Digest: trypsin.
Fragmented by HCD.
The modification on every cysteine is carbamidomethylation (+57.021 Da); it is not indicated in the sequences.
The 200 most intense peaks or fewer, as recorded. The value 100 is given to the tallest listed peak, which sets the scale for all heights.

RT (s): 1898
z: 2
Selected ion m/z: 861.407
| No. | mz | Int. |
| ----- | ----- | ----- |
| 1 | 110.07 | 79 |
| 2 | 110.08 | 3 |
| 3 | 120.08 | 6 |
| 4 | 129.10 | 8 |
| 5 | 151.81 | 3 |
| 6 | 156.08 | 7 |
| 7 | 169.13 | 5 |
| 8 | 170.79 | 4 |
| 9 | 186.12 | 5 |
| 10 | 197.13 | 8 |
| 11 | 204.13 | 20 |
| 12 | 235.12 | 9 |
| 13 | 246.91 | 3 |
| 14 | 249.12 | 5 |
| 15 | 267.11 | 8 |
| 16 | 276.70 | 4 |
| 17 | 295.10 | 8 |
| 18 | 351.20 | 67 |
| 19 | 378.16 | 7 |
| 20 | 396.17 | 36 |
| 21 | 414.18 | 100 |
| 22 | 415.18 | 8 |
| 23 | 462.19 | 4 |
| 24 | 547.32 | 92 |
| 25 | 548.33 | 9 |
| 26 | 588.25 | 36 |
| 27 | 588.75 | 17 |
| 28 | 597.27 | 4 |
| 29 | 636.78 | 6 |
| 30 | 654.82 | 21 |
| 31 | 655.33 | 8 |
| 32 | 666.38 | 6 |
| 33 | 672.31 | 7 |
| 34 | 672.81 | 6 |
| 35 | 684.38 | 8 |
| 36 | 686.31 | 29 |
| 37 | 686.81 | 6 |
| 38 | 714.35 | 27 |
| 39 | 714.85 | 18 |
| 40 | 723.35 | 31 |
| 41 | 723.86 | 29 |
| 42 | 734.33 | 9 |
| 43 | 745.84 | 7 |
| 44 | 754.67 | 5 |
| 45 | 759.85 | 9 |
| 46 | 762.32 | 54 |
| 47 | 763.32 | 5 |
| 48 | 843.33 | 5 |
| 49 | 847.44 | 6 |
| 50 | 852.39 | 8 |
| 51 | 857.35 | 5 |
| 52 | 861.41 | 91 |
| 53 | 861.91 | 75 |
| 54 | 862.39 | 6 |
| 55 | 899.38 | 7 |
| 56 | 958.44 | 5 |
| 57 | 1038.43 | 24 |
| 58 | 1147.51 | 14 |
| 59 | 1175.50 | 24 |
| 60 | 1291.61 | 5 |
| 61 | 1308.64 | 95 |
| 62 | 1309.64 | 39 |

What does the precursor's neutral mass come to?
1720.799 Da, calculated as (m/z − 1.00728) × 2.

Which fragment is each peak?
204.13 y2+ +GK, 351.20 y3+ +F, 547.32 y5+ +PV, 684.38 y6+ +H, 847.44 y7+ +Y, 1308.64 y11+, 654.82 y11++, 723.35 y12++ +H, 414.18 b3+ +FEH, 1038.43 b8+, 1175.50 b9+ +H, 588.25 b9++, 636.78 b10++ +P, 686.31 b11++ +V, 759.85 b12++ +F, 129.10 y1-H2O+, 186.12 y2-H2O+, 1291.61 y11-NH3+, 714.35 y12-H2O++, 396.17 b3-H2O+, 857.35 b7-H2O+, 249.12 a2+, 852.39 prec-H2O++, 861.41 prec++, 169.13 int(PV-CO), 197.13 int(PV), 235.12 int(HP), 267.11 int(EH), 462.19 int(PNSY), 762.32 int(PNSYYH), 110.07 imm. H, 120.08 imm. F, 415.18 b3+ iso1, 548.33 y5+ iso1, 686.81 b11++ iso1, 714.85 y12-H2O++ iso1, 723.86 y12++ iso1, 861.91 prec++ iso1, 1309.64 y11+ iso1

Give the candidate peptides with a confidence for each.
FEHPNSYYHPVFGK
P(correct): 0.99

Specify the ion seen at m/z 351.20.
It is y3+ at m/z 351.20: the last 3 residues (FGK), charge 1+.

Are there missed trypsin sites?
No missed cleavages.

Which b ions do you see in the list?
b3, b8, b9, b10, b11 and b12.